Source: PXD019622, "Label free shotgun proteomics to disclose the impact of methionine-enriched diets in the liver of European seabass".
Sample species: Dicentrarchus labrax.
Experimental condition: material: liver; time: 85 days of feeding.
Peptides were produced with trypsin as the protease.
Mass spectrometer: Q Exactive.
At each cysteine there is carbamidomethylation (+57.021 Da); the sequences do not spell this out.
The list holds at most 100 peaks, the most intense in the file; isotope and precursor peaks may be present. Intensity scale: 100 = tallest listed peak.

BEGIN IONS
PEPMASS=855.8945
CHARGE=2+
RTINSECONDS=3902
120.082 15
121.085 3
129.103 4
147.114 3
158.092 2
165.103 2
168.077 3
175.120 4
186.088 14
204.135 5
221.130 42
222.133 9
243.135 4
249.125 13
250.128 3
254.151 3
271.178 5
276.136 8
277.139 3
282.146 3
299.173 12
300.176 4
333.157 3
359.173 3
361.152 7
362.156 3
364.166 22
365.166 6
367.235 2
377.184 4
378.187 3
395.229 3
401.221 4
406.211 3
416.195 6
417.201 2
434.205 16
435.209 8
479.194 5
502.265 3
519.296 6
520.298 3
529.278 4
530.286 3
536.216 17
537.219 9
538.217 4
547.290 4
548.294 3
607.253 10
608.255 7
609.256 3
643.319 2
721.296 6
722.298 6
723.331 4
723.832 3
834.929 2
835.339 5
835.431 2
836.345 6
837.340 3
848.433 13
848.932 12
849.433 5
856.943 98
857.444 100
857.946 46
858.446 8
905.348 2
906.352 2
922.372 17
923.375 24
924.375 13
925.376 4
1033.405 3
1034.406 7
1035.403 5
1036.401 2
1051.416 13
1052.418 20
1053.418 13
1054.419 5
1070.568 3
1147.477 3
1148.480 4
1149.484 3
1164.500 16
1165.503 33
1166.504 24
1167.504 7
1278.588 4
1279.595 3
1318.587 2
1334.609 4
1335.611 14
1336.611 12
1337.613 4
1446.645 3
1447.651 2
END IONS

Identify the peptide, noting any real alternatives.
TFQGILESNNAGDCGK
Confidence in the match: very strong, 99%
Next best: none

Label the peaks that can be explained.
147.114 [y1], 204.135 [y2], 364.166 [y3], 479.194 [y4], 536.216 [y5], 607.253 [y6], 721.296 [y7], 835.339 [y8], 922.372 [y9], 1051.416 [y10], 1164.500 [y11], 1334.609 [y13], 249.125 [b2], 377.184 [b3], 434.205 [b4], 547.290 [b5], 129.103 [y1-H2O], 905.348 [y9-NH3], 1033.405 [y10-H2O], 1147.477 [y11-NH3], 359.173 [b3-H2O], 416.195 [b4-H2O], 529.278 [b5-H2O], 221.130 [a2], 406.211 [a4], 519.296 [a5], 158.092 [int QG-CO], 186.088 [int QG], 243.135 [int LE], 276.136 [int FQ], 299.173 [int QGI], 333.157 [int FQG], 120.082 [imm(F)], 121.085 [imm(F) isotope], 222.133 [a2 isotope], 250.128 [b2 isotope], 277.139 [int FQ isotope], 300.176 [int QGI isotope], 365.166 [y3 isotope], 417.201 [b4-H2O isotope], 435.209 [b4 isotope], 520.298 [a5 isotope], 530.286 [b5-H2O isotope], 537.219 [y5 isotope], 538.217 [y5 2nd isotope], 608.255 [y6 isotope], 609.256 [y6 2nd isotope], 722.298 [y7 isotope], 906.352 [y9-NH3 isotope]

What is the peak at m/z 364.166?
The peak at m/z 364.166 is y3: the last 3 residues (CGK), charge 1+.

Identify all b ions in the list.
b2, b3, b4 and b5.

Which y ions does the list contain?
y1, y2, y3, y4, y5, y6, y7, y8, y9, y10, y11 and y13.

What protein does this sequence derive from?
Fatty acid synthase (A0A8C4H7B7), residues 1044 to 1059; number of other genes with the same peptide: 6.